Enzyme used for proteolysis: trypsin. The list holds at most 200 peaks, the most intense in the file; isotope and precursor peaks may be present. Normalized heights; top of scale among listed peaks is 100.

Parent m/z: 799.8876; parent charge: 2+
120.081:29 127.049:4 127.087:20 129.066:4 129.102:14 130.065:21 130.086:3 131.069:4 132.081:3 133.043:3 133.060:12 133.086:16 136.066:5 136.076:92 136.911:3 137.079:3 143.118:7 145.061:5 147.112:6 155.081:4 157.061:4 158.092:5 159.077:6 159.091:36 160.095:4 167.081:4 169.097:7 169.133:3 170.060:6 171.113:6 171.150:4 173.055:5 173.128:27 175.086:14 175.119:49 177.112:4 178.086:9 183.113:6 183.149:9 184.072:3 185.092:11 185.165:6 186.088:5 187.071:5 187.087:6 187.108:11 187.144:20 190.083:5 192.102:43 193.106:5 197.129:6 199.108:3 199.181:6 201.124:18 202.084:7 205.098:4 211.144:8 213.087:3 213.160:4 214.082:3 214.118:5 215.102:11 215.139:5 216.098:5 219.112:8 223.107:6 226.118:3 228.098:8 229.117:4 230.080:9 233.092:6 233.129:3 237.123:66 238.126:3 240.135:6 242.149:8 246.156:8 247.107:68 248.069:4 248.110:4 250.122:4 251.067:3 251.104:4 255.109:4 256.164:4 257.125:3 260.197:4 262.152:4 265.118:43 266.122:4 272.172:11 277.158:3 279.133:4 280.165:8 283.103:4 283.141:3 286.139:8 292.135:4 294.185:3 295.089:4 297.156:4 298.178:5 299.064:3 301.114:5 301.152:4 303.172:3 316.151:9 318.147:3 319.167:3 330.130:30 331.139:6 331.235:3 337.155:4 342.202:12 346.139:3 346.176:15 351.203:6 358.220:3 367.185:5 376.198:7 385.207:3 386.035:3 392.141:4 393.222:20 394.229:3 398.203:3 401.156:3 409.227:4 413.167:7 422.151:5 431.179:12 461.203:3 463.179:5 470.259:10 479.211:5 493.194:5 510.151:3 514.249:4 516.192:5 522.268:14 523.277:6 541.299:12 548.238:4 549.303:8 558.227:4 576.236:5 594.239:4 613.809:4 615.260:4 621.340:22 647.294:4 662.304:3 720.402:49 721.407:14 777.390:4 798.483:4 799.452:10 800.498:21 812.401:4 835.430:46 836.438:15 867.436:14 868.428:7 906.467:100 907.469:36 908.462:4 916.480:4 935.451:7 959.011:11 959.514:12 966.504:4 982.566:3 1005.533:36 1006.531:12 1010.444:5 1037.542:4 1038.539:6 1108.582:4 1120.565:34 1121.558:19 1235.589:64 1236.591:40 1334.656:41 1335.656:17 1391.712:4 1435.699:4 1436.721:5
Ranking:
1) YTVDDVADVVEFAR (99%)
Chemical formula: C71H107N17O25
Monoisotopic mass: 1597.7624 Da
Error: -1.1 ppm
Intensity explained: 57%
Species: Salpingoeca rosetta
Neutral mass: 1597.761 Da
Labelled peaks: 120.081 is Imm-F; 136.076 is Imm-Y; 137.079 is Imm-Y iso1; 143.118 is int. VA-CO; 158.092 is y1-NH3; 159.077 is int. AD-CO; 171.113 is int. VA; 173.128 is int. TV-CO; 175.119 is y1; 183.113 is int. TV-H2O; 187.071 is int. AD; 187.108 is int. VD-CO; 201.124 is int. TV; 215.102 is int. VD; 219.112 is int. FA; 229.117 is int. VE; 237.123 is a2; 238.126 is a2 iso1; 246.156 is y2; 247.107 is b2-H2O; 248.110 is b2-H2O iso1; 265.118 is b2; 266.122 is b2 iso1; 286.139 is int. DVA; 316.151 is int. TVD; 330.130 is int. VDD; 346.176 is b3-H2O; 376.198 is y3-NH3; 385.207 is int. VADV; 393.222 is y3; 394.229 is y3 iso1; 431.179 is int. TVDD; 461.203 is b4-H2O; 479.211 is b4; 522.268 is y4; 576.236 is b5-H2O; 594.239 is b5; 621.340 is y5; 720.402 is y6; 721.407 is y6 iso1; 835.430 is y7; 836.438 is y7 iso1; 906.467 is y8; 907.469 is y8 iso1; 1005.533 is y9; 1006.531 is y9 iso1; 1120.565 is y10; 1235.589 is y11; 1236.591 is y11 iso1; 1334.656 is y12; 1335.656 is y12 iso1; 1435.699 is y13